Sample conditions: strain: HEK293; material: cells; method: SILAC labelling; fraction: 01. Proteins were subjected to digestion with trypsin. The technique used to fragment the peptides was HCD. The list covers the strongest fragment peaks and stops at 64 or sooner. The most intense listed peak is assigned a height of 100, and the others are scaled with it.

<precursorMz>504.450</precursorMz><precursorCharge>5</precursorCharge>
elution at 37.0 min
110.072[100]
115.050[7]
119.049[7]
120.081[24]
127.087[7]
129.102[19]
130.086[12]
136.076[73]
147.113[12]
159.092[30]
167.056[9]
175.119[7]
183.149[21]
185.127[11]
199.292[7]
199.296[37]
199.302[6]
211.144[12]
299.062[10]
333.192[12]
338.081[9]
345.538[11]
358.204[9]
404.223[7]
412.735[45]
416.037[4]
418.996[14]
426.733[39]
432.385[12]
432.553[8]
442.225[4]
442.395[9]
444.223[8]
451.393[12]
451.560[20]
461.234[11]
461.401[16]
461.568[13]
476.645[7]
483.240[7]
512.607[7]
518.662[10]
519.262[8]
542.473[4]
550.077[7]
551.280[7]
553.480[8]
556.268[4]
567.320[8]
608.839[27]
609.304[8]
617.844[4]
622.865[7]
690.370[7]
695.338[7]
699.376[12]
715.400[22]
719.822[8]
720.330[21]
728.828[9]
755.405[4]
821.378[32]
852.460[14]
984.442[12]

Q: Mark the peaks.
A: 110.072 [immonium H]; 129.102 [y1-H2O]; 130.086 [y1-NH3]; 136.076 [immonium Y]; 147.113 [y1]; 159.092 [immonium W]; 175.119 [b3-H2O 2+]; 183.149 [a2]; 185.127 [internal LA]; 211.144 [b2]; 333.192 [y2]; 358.204 [b6 2+]; 426.733 [b7 2+]; 444.223 [y3-NH3]; 556.268 [y14 3+]; 567.320 [b10 2+]; 608.839 [b11-H2O 2+]; 617.844 [b11 2+]; 690.370 [b12-H2O 2+]; 699.376 [b12 2+]; 715.400 [b6]; 719.822 [y12-H2O 2+]; 720.330 [y6]; 728.828 [y12 2+]; 821.378 [y7]; 852.460 [b7]; 984.442 [y8]

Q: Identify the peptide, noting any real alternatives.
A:
1. PLRPHNHPLATYHYTGSDQWK (prob. 0.90)

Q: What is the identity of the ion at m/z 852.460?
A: Peak m/z 852.460 -> b7: the first 7 residues (PLRPHNH), charge 1+.

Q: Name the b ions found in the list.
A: b2, b6, b7, b10, b11 and b12.

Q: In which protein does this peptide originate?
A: Mitotic deacetylase-associated SANT domain protein (MIDEAS, Q6PJG2), residues 814 to 834.

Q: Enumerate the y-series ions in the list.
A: y1, y2, y6, y7, y8, y12 and y14.